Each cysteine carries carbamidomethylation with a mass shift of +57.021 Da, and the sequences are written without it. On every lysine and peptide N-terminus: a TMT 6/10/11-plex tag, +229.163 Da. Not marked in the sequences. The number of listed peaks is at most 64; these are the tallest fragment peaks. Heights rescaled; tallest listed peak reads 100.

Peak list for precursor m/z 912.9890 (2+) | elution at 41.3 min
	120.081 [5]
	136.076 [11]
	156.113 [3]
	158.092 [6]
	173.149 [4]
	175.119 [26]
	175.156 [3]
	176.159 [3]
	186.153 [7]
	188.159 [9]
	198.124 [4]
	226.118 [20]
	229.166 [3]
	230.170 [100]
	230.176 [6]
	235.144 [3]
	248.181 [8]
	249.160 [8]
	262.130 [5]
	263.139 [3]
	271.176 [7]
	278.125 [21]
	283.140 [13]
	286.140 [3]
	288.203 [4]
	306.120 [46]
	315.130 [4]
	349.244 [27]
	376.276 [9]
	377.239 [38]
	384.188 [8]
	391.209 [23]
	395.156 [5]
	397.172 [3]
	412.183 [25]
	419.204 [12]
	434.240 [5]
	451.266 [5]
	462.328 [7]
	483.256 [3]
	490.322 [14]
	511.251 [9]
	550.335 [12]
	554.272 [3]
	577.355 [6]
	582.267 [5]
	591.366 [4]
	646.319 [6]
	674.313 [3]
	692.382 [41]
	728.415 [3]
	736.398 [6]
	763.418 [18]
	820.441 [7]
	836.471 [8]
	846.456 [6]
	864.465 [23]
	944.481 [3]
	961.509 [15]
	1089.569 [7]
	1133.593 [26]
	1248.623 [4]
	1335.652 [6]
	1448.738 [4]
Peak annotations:
* 175.12 = y1
* 288.20 = y2
* 451.27 = y3
* 550.34 = y4
* 736.40 = y6
* 1133.59 = y10
* 1248.62 = y11
* 1335.65 = y12
* 1448.74 = y13
* 377.24 = b1
* 490.32 = b2
* 577.36 = b3
* 692.38 = b4
* 763.42 = b5
* 864.47 = b6
* 1089.57 = b8
* 158.09 = y1-NH3
* 271.18 = y2-NH3
* 434.24 = y3-NH3
* 944.48 = y8-NH3
* 846.46 = b6-H2O
* 349.24 = a1
* 462.33 = a2
* 836.47 = a6
* 198.12 = int PQ-CO
* 226.12 = int PQ
* 235.14 = int VY-CO
* 263.14 = int VY
* 283.14 = int PQG
* 286.14 = int GEV
* 315.13 = int QGE
* 384.19 = int TPQG
* 412.18 = int PQGE
* 511.25 = int PQGEV
* 674.31 = int PQGEVY
* 120.08 = immonium F
* 136.08 = immonium Y
* 230.17 = whole tag
Best match: FISDATPQGEVYLR - 99%
Modified residues: only the fixed ones; Elemental formula: C80[13C]4H130N19[15N]O25; Calculated mass: 1823.9621 Da; Mass error: +0.8 ppm; Bond coverage: 11 of 13; Source protein: TBC1 domain family member 7 (Tbc1d7, A0ABK0M1L8); Protein positions: 118-131; Neutral mass: 1823.963 Da; Order not fixed by the main ion series: P7-Q8, G9-E10

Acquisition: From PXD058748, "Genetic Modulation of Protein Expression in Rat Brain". The sample under study is from Rattus norvegicus. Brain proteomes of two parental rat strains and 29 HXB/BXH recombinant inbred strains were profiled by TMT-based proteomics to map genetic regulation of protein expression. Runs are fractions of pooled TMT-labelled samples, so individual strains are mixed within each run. Recorded for this sample: material: whole brain. Digestion was done with trypsin. Instrument and fragmentation method: Orbitrap Fusion, HCD.